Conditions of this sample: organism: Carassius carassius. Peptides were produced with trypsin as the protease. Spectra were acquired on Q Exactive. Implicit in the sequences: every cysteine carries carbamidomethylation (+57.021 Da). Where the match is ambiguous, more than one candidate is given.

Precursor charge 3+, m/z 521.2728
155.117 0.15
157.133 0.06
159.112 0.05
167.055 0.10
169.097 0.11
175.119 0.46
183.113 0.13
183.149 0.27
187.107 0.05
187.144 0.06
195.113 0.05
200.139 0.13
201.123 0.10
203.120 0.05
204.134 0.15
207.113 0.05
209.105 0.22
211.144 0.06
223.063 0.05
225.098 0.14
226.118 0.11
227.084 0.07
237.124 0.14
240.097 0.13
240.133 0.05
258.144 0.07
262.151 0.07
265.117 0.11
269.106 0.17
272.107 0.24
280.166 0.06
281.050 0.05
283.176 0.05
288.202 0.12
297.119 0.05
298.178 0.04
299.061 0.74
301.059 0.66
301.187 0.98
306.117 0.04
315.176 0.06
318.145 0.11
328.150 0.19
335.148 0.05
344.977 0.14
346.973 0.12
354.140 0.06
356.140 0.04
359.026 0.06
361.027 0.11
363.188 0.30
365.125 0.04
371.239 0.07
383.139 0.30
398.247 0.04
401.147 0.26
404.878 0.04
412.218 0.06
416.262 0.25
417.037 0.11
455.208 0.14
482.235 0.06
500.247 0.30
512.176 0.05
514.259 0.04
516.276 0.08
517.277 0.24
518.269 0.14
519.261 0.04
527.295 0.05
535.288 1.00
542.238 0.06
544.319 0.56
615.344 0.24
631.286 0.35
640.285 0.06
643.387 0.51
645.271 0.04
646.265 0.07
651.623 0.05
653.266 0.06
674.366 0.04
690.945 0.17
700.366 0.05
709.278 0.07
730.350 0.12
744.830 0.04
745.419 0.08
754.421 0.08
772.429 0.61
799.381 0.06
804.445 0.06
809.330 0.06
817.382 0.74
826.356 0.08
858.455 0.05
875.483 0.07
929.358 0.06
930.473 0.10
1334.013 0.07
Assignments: {"y3": 363.188, "y4": 500.247, "y5": 631.286, "y6": 730.350, "y7": 817.382, "y8": 930.473, "y9++": 514.259, "b2": 200.139, "b3": 301.187, "b5": 535.288, "b7": 745.419, "y2-H2O": 258.144, "y4-H2O": 482.235, "y7-H2O": 799.381, "b2-NH3": 183.113, "b3-H2O": 283.176, "b5-H2O": 517.277, "b5-NH3": 518.269, "int(PLS-H2O)": 280.166, "int(PLS)": 298.178, "int(HSE)": 354.140, "int(MHS)": 356.140, "int(SVMH)": 455.208}
Proposed peptide: KATYAPLSVMHSEK
Chance of being right: 99%
Could also be: n/a
Modifications: none
Molecular formula: C69H112N18O21S
Precursor error: -0.3 ppm
Backbone bonds with an ion: 9 of 13
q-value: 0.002
Precursor neutral mass: 1560.797 Da
Cleavage: one end was not made by the enzyme